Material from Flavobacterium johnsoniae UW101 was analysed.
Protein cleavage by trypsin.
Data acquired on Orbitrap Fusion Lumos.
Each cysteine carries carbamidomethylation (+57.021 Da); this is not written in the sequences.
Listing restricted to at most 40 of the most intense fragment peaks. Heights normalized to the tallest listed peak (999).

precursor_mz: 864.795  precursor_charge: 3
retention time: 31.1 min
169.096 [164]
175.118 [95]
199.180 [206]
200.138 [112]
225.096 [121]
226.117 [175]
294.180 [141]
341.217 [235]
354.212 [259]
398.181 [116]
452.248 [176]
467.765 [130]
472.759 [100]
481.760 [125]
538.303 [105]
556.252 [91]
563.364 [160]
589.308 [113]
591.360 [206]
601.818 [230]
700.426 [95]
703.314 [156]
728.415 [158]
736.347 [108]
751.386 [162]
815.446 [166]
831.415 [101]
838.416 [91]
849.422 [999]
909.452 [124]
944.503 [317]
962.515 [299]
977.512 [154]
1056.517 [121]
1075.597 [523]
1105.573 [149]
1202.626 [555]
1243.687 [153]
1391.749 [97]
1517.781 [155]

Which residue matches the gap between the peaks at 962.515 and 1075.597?
The residue mass of leucine or isoleucine (L/I) is 113.084, which matches the gap of 113.082.

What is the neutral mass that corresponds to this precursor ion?
A neutral mass of 2591.363 Da follows from (m/z − 1.00728) × 3.

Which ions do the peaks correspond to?
| m/z | ion |
|---|---|
| 169.10 | int(PA) |
| 199.18 | a2+ |
| 200.14 | int(AK) |
| 225.10 | int(HS) |
| 226.12 | int(PGA) |
| 294.18 | y2+ |
| 341.22 | b3+ |
| 354.21 | int(PGAK) |
| 398.18 | int(PYH) |
| 452.25 | y4+ |
| 472.76 | b8-H2O++ |
| 481.76 | b8++ |
| 538.30 | b9++ |
| 556.25 | int(PYHSA) |
| 563.36 | a5+ |
| 589.31 | y5+ |
| 591.36 | b5+ |
| 601.82 | y11++ |
| 700.43 | a6+ |
| 703.31 | int(PYHSAF) |
| 728.42 | b6+ |
| 815.45 | b7+ |
| 831.42 | y7-H2O+ |
| 849.42 | y7+ |
| 944.50 | b8-H2O+ |
| 962.52 | b8+ |
| 977.51 | y8+ |
| 1075.60 | b9+ |
| 1105.57 | y10+ |
| 1202.63 | y11+ |
| 1243.69 | b11+ |
| 1517.78 | y14+ |

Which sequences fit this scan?
IINIHHSFLPAFPGAKPYHSAFK
Chance of being right: 99%

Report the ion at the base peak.
m/z 849.422 is labelled y7+, which refers to the last 7 residues (PYHSAFK), charge 1+.

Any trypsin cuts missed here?
No missed sites.

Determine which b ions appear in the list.
b3, b5, b6, b7, b8, b9 and b11.